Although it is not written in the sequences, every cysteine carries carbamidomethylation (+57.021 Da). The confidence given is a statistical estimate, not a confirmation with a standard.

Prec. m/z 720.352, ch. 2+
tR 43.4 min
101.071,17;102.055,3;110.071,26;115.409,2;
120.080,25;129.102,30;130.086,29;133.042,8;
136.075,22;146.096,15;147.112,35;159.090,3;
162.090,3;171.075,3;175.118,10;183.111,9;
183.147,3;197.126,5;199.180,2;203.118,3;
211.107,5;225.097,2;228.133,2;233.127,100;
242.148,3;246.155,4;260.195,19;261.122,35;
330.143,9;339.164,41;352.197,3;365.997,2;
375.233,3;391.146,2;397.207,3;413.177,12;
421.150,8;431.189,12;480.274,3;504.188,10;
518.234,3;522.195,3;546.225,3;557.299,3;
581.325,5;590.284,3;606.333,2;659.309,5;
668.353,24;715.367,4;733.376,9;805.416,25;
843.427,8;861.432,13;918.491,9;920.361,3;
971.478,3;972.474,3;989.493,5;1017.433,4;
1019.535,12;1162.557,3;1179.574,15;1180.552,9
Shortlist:
#1 [+26.0157]-SFCTIHSTGYLK (0.80)
Precursor neutral mass: 1438.689 Da
Ion assignments: y1 at 147.112, y2 at 260.195, y4 at 480.274, y5 at 581.325, y6 at 668.353, y7 at 805.416, y8 at 918.491, y9 at 1019.535, y10 at 1179.574, y10 2+ at 590.284, b2 at 261.122, b3 at 421.150, b4 at 522.195, b9 at 1017.433, y1-H2O at 129.102, y1-NH3 at 130.086, y10-NH3 at 1162.557, b4-H2O at 504.188, a2 at 233.127, internal-HS at 225.097, internal-TIH at 352.197, imm(H) at 110.071, imm(F) at 120.080, imm(C(cam)) at 133.042, imm(Y) at 136.075

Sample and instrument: Sample: Homo sapiens. Digest: trypsin. Instrument = Q Exactive; fragmentation = HCD.